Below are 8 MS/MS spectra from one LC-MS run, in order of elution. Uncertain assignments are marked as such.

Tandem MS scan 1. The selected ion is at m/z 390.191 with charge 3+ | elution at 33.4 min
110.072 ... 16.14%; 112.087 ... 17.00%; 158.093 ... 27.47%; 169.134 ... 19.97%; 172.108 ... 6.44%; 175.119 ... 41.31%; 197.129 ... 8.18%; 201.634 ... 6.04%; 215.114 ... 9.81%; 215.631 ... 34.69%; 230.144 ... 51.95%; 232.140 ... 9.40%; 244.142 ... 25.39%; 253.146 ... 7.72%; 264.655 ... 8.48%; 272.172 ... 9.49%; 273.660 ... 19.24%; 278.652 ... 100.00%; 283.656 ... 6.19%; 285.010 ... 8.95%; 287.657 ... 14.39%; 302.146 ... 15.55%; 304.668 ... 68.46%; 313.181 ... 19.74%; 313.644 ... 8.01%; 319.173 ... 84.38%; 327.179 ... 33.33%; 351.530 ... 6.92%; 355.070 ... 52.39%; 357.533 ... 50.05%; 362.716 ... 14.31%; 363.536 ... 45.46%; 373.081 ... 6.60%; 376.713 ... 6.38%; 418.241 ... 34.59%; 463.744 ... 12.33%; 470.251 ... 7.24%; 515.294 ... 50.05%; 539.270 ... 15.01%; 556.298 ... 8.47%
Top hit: (+144.10)-ERGS(+79.97)PVSGR
Probability correct: 0.99
Close rivals: nothing close
Formula: C41[13C]3H78N16[15N]O18P; Intensity explained: 59%; Species: Mus musculus; Measured neutral mass: 1167.551 Da
Assignments: 112.087 [Imm-R-NH3] | 158.093 [y1-NH3] | 169.134 [int PV-CO] | 175.119 [y1] | 197.129 [int PV] | 215.114 [y2-NH3] | 215.631 [b2²⁺] | 232.140 [y2] | 244.142 [b3²⁺] | 278.652 [b4-H3PO4²⁺] | 302.146 [y3-NH3] | 319.173 [y3] | 327.179 [b5-H3PO4²⁺] | 357.533 [precursor-H3PO4³⁺] | 376.713 [b6-H3PO4²⁺] | 418.241 [y4] | 470.251 [b3-NH3] | 515.294 [y5] | 556.298 [b4-H3PO4]

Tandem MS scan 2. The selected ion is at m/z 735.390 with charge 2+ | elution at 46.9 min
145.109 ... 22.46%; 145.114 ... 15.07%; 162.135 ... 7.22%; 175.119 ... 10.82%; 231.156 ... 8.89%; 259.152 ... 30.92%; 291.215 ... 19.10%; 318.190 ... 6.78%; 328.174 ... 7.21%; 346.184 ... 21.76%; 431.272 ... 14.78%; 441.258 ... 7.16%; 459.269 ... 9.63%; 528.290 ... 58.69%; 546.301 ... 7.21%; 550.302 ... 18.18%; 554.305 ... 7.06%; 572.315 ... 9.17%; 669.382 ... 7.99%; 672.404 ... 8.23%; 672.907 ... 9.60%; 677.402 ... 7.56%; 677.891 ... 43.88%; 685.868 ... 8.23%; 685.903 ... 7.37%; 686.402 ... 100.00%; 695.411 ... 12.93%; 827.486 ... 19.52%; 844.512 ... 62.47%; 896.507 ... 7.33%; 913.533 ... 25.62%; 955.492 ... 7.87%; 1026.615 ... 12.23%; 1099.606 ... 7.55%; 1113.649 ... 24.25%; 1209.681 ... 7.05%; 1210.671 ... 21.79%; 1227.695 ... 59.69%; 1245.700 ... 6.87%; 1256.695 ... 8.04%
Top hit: (+144.10)-NSLS(+79.97)PATQRK(+144.10)
Probability correct: 0.99
Close rivals: nothing close
Formula: C53[13C]6H105N18[15N]2O21P; Intensity explained: 60%; Species: Mus musculus; Measured neutral mass: 1468.765 Da
Assignments: 145.109 [intact tag] | 231.156 [a1] | 259.152 [b1] | 291.215 [y1] | 318.190 [a2] | 328.174 [b2-H2O] | 346.184 [b2] | 431.272 [a3] | 441.258 [b3-H2O] | 459.269 [b3] | 528.290 [b4-H3PO4] | 554.305 [int PATQR] | 686.402 [precursor-H3PO4²⁺] | 827.486 [y6-NH3] | 844.512 [y6] | 913.533 [y7-H3PO4] | 1026.615 [y8-H3PO4] | 1113.649 [y9-H3PO4]

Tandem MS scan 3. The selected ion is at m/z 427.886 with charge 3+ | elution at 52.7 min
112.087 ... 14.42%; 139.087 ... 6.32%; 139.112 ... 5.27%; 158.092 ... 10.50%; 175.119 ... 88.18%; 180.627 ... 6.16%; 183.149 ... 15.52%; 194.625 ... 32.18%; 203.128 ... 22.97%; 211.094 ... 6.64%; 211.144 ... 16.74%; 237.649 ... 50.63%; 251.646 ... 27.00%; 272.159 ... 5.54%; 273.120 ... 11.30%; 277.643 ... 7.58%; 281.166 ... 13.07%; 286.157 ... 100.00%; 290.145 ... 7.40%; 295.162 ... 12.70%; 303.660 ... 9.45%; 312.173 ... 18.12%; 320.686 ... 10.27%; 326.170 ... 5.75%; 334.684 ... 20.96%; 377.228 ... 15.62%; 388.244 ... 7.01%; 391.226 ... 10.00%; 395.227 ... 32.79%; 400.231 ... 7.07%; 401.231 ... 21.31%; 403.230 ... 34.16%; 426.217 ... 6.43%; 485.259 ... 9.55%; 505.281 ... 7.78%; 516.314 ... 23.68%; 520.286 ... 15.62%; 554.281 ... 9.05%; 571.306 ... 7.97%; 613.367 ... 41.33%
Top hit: (+144.10)-SRNS(+79.97)PLLDR
Probability correct: 0.99
Close rivals: nothing close
Formula: C47[13C]3H89N17[15N]O19P; Intensity explained: 67%; Species: Mus musculus; Measured neutral mass: 1280.636 Da
Assignments: 112.087 [Imm-R-NH3] | 158.092 [y1-NH3] | 175.119 [y1] | 183.149 [int PL-CO] | 194.625 [b2²⁺] | 211.144 [int PL] | 251.646 [b3²⁺] | 273.120 [y2-NH3] | 286.157 [b4-H3PO4²⁺] | 290.145 [y2] | 334.684 [b5-H3PO4²⁺] | 388.244 [b2] | 391.226 [b6-H3PO4²⁺] | 395.227 [precursor-H3PO4³⁺] | 403.230 [y3] | 485.259 [b3-NH3] | 505.281 [b8-H3PO4²⁺] | 516.314 [y4] | 571.306 [b4-H3PO4] | 613.367 [y5]

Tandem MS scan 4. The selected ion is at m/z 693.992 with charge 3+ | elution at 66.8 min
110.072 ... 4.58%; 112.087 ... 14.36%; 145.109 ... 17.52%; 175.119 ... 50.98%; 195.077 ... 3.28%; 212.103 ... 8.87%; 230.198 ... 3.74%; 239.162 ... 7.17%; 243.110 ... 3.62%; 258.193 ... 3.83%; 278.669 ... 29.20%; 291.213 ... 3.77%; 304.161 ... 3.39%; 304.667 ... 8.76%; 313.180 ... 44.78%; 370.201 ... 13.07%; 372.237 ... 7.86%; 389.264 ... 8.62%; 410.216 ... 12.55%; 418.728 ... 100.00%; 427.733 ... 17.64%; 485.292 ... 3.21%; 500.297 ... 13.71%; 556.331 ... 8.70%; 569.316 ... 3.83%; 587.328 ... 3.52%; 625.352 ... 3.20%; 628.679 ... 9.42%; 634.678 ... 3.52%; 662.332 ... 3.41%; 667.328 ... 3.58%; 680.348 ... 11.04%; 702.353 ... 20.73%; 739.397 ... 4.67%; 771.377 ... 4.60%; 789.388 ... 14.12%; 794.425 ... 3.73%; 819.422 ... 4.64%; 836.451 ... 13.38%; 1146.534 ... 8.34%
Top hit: (+144.10)-LNQSDSIEDPNS(+79.97)PAGRR
Probability correct: 0.99
Close rivals: nothing close
Formula: C78[13C]3H135N27[15N]O34P; Intensity explained: 78%; Species: Mus musculus; Measured neutral mass: 2078.954 Da
Assignments: 112.087 [Imm-R-NH3] | 145.109 [intact tag] | 175.119 [y1] | 212.103 [int PN] | 230.198 [a1] | 243.110 [int NQ] | 258.193 [b1] | 278.669 [y5²⁺] | 313.180 [y6-H3PO4²⁺] | 370.201 [y7-H3PO4²⁺] | 372.237 [b2] | 418.728 [y8-H3PO4²⁺] | 500.297 [b3] | 556.331 [y5] | 569.316 [b4-H2O] | 587.328 [b4] | 625.352 [y6-H3PO4] | 702.353 [b5] | 739.397 [y7-H3PO4] | 771.377 [b6-H2O] | 789.388 [b6] | 836.451 [y8-H3PO4] | 1146.534 [b9]

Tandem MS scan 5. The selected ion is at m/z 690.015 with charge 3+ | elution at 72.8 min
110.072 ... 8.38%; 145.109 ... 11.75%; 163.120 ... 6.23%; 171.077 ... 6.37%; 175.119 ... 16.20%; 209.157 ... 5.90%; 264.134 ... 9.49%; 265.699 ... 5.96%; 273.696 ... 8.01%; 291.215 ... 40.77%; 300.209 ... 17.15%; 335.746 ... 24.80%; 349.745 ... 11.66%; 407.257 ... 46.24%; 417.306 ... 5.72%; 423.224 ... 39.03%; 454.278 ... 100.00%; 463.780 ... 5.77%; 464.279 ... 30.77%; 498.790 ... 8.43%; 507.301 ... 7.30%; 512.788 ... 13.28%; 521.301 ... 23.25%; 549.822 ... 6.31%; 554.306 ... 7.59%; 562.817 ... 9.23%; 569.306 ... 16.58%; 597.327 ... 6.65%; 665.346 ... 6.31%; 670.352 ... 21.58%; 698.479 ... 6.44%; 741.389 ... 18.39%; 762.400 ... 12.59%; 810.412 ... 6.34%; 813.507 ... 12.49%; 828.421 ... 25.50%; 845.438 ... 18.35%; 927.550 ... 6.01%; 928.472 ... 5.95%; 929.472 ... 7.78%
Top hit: (+144.10)-K(+144.10)LS(+79.97)VDNNTSATDYK(+144.10)
Probability correct: 0.99
Close rivals: nothing close
Formula: C77[13C]9H143N21[15N]3O32P; Intensity explained: 65%; Species: Mus musculus; Measured neutral mass: 2067.023 Da
Assignments: 145.109 [intact tag] | 209.157 [b1²⁺] | 265.699 [b2²⁺] | 291.215 [y1] | 300.209 [b3-H3PO4²⁺] | 349.745 [b4-H3PO4²⁺] | 407.257 [b5-H3PO4²⁺] | 417.306 [b1] | 454.278 [y2] | 464.279 [b6-H3PO4²⁺] | 521.301 [b7-H3PO4²⁺] | 569.306 [y3] | 670.352 [y4] | 698.479 [b4-H3PO4] | 741.389 [y5] | 810.412 [y6-H2O] | 813.507 [b5-H3PO4] | 828.421 [y6] | 927.550 [b6-H3PO4] | 929.472 [y7]

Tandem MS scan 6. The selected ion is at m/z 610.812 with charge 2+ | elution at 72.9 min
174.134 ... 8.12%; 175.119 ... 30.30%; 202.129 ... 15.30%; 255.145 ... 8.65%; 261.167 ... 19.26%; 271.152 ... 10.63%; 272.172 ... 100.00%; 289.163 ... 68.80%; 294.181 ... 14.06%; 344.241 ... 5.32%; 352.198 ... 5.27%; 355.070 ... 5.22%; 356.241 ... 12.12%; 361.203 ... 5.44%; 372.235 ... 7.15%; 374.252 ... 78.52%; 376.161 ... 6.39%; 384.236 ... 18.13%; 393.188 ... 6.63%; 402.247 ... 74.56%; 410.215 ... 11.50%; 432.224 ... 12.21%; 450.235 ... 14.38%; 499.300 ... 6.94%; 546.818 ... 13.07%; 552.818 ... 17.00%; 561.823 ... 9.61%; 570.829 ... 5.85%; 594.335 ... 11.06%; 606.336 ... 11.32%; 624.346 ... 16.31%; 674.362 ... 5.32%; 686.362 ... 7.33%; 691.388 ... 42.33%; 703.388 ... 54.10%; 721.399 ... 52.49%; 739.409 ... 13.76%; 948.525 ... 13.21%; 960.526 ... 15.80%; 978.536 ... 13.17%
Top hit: (+144.10)-GSLPPVSS(+79.97)PR
Probability correct: 0.90
Close rivals: (+144.10)-GSLPPVS(+79.97)SPR, 0.10
Formula: C47[13C]3H86N14[15N]O18P; Intensity explained: 65%; Species: Mus musculus; Measured neutral mass: 1219.609 Da
Assignments (best match): 174.134 [a1] | 175.119 [y1] | 202.129 [b1] | 255.145 [y2-NH3] | 261.167 [a2] | 271.152 [b2-H2O] | 272.172 [y2] | 289.163 [b2] | 294.181 [int PPV] | 361.203 [y7-H3PO4²⁺] | 374.252 [a3] | 384.236 [b3-H2O] | 402.247 [b3] | 499.300 [b4] | 561.823 [precursor-H3PO4²⁺] | 624.346 [y6-H3PO4] | 721.399 [y7-H3PO4] | 948.525 [b9-H3PO4]

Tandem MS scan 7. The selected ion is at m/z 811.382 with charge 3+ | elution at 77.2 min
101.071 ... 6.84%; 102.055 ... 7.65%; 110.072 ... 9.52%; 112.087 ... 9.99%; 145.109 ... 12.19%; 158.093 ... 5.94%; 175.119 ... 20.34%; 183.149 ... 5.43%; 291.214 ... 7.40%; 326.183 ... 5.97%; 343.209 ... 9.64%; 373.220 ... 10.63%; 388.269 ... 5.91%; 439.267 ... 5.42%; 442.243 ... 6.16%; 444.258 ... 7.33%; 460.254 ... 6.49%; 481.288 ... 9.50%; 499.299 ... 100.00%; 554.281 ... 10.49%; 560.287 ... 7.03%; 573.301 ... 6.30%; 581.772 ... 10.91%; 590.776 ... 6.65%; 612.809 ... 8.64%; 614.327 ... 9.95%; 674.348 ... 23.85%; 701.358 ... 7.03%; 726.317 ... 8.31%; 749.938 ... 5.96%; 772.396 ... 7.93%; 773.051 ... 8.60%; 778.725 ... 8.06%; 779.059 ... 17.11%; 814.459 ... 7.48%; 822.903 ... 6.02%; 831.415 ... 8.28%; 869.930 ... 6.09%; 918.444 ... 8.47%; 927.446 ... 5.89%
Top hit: (+144.10)-LDSVDGPGRS(+79.97)PGRQGDDPIGGR
Probability correct: 0.90
Close rivals: nothing close
Formula: C93[13C]3H159N33[15N]O38P; Intensity explained: 58%; Species: Mus musculus; Measured neutral mass: 2431.124 Da
Assignments: 101.071 [Imm-Q] | 112.087 [Imm-R-NH3] | 145.109 [intact tag] | 158.093 [y1-NH3] | 175.119 [y1] | 373.220 [b2] | 442.243 [b3-H2O] | 460.254 [b3] | 499.299 [y5] | 612.809 [y12²⁺] | 614.327 [y6] | 674.348 [b5] | 778.725 [precursor-H3PO4³⁺] | 779.059 [precursor-H3PO4³⁺ isotope] | 918.444 [b17-H3PO4²⁺]

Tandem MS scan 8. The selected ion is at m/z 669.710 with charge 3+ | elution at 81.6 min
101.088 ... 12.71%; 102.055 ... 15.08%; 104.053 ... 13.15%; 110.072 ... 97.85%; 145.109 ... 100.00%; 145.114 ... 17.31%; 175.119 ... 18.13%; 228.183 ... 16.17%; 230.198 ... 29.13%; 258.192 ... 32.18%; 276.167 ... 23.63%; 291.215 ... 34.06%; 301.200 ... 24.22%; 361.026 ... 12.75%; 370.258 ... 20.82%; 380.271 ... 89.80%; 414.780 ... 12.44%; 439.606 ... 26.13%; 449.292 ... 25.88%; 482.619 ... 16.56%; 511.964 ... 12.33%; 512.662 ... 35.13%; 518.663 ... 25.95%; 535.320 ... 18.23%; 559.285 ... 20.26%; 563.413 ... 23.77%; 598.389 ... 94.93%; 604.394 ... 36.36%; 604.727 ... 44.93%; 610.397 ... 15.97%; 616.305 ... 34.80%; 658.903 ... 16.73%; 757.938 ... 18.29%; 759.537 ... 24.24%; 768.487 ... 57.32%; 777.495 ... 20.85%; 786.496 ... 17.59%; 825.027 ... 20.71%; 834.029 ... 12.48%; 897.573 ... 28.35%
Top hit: (+144.10)-LPK(+144.10)S(+79.97)LSSS(+79.97)PVK(+144.10)K(+144.10)
Probability correct: 0.45
Close rivals: (+144.10)-LPK(+144.10)SLSS(+79.97)S(+79.97)PVK(+144.10)K(+144.10), 0.30; (+144.10)-LPK(+144.10)SLS(+79.97)SS(+79.97)PVK(+144.10)K(+144.10), 0.10
Species: Mus musculus; Measured neutral mass: 2006.108 Da
Assignments (best match): 145.109 [intact tag] | 230.198 [a1] | 258.192 [b1] | 291.215 [y1] | 380.271 [y4²⁺] | 414.780 [y5-H3PO4²⁺] | 563.413 [y2] | 759.537 [y4]

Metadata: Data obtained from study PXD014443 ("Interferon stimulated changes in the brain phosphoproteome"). Organism(s): Mus musculus. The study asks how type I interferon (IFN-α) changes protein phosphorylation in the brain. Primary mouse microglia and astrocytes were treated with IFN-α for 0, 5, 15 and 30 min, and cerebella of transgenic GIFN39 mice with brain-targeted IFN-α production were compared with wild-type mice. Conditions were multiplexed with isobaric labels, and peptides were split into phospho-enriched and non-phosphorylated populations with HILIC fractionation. Sample conditions: material: primary astrocytes; extract: singly phosphorylated peptides; fraction: 2. The protease used was trypsin. For these measurements the instrument was Q Exactive.